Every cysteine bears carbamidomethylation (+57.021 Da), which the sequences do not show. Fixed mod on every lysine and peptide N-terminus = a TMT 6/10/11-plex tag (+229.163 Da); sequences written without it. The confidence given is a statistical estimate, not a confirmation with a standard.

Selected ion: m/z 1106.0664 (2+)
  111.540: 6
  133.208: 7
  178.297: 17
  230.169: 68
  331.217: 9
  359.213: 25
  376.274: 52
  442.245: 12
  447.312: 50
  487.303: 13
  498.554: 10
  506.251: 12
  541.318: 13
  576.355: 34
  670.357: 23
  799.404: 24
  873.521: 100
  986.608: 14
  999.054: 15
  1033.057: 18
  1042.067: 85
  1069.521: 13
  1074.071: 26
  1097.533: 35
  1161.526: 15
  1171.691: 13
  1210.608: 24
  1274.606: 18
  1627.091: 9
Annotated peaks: 376.274 y1 +K; 447.312 y2 +A; 576.355 y3 +E; 873.521 y6 +PSI; 986.608 y7 +L; 359.213 b1 +E; 506.251 b2 +M[Oxidation]; 541.318 b3-CH4SO; 670.357 b4-CH4SO; 799.404 b5-CH4SO; 1161.526 b8-CH4SO; 1274.606 b9-CH4SO; 331.217 a1; 1074.071 precursor-CH4SO++; 230.169 whole tag
Sequences that fit:
- EM[Oxidation]VEESM[Oxidation]QLPSIEAK (prob. 0.99)
Modifications: oxidation on M2 and oxidation on M7; Elemental formula: C88[13C]8H161N19[15N]2O33S2; Monoisotopic mass: 2210.1216 Da; Error: -1.5 ppm; Matched intensity: 64%; Backbone bonds with an ion: 7 of 14

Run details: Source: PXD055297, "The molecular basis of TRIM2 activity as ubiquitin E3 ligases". The study's record names Homo sapiens and Mus musculus. Sample conditions: method: TMT isobaric labelling, high pH reversed-phase fractionation, nanoLC-MS/MS DDA; fraction: fraction 10. Digested with trypsin. Fragmentation | HCD.